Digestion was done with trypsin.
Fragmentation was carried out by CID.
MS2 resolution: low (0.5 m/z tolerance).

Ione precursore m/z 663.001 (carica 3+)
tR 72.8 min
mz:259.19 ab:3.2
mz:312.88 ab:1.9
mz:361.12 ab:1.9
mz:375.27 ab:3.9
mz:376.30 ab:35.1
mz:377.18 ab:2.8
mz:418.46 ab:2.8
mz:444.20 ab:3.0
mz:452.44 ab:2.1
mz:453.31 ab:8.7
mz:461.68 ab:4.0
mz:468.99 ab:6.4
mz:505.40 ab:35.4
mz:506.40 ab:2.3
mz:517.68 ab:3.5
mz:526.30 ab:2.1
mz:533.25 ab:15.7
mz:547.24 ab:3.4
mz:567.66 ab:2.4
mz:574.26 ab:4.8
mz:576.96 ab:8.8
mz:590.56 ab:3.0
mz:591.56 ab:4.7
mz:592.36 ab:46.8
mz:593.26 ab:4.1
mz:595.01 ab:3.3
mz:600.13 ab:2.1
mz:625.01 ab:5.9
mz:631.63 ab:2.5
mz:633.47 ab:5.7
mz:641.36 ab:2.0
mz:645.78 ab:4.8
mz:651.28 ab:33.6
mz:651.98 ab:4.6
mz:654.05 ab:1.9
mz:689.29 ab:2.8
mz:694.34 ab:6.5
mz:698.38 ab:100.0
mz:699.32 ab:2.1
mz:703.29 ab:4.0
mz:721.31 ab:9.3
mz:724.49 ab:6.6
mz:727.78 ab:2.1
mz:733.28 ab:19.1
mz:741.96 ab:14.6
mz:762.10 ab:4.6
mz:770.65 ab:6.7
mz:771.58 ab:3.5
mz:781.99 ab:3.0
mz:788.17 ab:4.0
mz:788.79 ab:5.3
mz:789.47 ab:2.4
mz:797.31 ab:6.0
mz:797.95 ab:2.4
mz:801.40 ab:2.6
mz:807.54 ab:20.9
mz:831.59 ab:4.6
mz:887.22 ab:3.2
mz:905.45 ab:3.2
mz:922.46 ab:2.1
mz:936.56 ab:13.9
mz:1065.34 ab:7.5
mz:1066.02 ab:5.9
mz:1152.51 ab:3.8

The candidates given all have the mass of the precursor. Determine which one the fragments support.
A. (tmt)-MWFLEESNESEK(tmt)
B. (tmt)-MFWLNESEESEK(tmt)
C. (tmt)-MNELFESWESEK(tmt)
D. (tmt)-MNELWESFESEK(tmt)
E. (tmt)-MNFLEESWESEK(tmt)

Candidate A.

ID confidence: 99%
Peak labels:
376.30  y1
377.18  y1 isotope
505.40  y2
506.40  y2 isotope
526.30  y7++
533.25  b6++
547.24  b2
576.96  b7++
592.36  y3
593.26  y3 isotope
694.34  b3
698.38  b9++
721.31  y4 or y10++
733.28  b10-H2O++ or b10-NH3++
741.96  b10++
789.47  b4-H2O
807.54  b4
922.46  y6
936.56  b5
1152.51  b7